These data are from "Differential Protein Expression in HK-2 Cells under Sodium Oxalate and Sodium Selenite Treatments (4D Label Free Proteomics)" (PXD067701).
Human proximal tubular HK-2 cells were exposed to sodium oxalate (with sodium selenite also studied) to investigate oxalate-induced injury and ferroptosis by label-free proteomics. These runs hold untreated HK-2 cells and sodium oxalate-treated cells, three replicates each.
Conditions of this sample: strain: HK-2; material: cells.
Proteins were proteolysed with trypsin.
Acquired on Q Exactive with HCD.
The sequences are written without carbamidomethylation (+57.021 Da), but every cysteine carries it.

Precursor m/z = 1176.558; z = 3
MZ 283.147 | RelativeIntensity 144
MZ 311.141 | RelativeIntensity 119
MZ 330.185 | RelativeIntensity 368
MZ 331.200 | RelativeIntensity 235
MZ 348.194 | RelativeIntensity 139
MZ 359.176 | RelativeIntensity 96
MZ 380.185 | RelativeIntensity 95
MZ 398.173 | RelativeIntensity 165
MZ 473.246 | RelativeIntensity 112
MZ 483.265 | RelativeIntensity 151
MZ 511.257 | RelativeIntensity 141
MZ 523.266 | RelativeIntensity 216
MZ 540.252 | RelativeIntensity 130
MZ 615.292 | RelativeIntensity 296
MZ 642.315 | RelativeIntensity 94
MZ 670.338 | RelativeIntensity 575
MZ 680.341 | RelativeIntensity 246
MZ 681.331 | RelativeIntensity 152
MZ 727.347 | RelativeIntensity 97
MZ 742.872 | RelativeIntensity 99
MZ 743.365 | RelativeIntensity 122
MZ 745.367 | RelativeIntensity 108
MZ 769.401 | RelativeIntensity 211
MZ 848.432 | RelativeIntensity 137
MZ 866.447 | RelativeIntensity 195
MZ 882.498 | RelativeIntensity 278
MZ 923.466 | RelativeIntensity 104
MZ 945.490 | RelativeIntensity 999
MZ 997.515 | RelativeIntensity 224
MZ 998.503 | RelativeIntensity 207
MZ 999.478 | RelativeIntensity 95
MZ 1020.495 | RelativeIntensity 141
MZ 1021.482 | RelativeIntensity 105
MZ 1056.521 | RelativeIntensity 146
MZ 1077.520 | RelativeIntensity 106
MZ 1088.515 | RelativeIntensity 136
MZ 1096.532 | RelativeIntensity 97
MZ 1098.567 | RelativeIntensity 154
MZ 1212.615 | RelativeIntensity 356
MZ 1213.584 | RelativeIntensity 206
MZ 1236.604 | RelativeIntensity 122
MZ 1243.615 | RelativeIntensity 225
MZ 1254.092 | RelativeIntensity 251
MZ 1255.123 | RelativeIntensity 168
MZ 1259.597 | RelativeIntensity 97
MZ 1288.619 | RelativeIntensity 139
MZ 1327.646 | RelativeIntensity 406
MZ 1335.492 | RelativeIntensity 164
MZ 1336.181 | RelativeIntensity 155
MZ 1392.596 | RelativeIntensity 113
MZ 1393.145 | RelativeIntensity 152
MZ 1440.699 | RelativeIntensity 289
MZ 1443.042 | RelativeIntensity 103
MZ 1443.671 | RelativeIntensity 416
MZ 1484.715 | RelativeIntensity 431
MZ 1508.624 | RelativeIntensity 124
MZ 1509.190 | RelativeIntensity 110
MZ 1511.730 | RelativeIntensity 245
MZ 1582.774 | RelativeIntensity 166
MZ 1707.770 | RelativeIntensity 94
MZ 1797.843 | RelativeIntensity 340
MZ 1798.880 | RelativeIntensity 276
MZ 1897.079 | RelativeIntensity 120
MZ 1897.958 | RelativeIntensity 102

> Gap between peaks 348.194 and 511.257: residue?
Between the peaks lies a gap of 163.063, matching tyrosine (Y), for which the residue mass is 163.063.

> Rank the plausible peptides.
ISFYMTN[Deamidated]YGEEGTHVGSAAALDNTDLVFGQYR (probable)

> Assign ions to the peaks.
283.147 int FY-CO
311.141 int FY
330.185 b3-H2O
348.194 b3
398.173 int SFY
483.265 a4
511.257 b4
523.266 y4
670.338 y5
769.401 y6
882.498 y7
997.515 y8
1096.532 y21++
1098.567 y9
1212.615 y10
1254.092 y24++
1327.646 y11
1393.145 y26++
1440.699 y12
1443.671 y27++
1509.190 y28++
1511.730 y13
1582.774 y14
1707.770 y31++
1797.843 y17

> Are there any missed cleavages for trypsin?
There are none.